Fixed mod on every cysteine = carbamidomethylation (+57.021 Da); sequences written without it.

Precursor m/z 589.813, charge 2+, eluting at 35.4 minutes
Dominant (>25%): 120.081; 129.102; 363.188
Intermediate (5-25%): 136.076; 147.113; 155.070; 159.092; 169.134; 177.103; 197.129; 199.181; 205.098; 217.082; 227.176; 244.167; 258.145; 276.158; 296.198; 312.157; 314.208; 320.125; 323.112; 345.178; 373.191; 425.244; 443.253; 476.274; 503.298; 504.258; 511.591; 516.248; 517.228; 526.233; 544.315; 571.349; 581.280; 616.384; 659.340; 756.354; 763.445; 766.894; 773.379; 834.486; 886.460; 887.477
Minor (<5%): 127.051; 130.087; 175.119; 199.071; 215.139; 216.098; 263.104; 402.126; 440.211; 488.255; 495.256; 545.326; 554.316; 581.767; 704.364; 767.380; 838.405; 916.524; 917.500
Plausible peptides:
#1 GASEAFINTLR (prob. 99%)
Modified residues: none; Molecular formula: C51H83N15O17; Monoisotopic mass: 1177.6091 Da; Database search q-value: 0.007; Neutral mass: 1177.611 Da; Residues whose order the peaks leave open: G1-S3, N8-L10
Fragment assignments:
imm F	120.081
y1	175.119
b3	216.098
y4	503.298
y5	616.384
y6	763.445
y7	834.486

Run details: The sample was digested using trypsin. Mass spectrometer: LTQ Orbitrap Elite. Fragmentation method: HCD.